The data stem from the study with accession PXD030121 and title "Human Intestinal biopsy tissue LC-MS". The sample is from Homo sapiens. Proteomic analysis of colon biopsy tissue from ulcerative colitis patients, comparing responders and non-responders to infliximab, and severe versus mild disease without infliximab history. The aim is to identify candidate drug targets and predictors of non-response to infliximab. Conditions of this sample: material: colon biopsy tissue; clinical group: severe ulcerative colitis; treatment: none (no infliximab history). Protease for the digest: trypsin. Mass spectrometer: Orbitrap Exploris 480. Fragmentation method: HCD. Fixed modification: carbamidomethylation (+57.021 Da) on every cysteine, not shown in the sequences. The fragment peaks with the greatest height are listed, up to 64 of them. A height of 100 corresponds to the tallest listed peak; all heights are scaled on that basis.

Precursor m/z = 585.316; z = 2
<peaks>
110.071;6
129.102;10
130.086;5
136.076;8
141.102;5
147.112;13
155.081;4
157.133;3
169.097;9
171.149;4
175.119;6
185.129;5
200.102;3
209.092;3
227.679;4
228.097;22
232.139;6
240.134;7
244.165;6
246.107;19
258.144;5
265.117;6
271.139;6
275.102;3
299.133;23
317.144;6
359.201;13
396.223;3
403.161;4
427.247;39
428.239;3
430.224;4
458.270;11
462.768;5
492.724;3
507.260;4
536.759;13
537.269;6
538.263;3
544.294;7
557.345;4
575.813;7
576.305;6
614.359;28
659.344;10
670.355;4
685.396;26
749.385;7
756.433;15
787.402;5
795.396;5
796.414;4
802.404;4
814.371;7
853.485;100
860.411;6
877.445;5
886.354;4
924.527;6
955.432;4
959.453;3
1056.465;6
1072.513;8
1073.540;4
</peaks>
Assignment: SGTAPAAGVVPSR
Reliability: 0.99
Modified residues: none
Share of listed intensity explained: 60%
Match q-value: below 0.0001
From protein: Microtubule-associated protein 4 (MAP4, P27816)
Interpreted peaks: {"141.102": "int AP-CO", "169.097": "int AP", "175.119": "y1", "200.102": "int AAG", "228.097": "b3-H2O", "240.134": "int APA", "246.107": "b3", "299.133": "b4-H2O", "317.144": "b4", "359.201": "y3", "396.223": "int PAAGV", "427.247": "y9^2", "458.270": "y4", "462.768": "y10^2", "538.263": "b7-H2O", "576.305": "parent-H2O^2", "614.359": "y6", "685.396": "y7", "756.433": "y8", "853.485": "y9", "924.527": "y10"}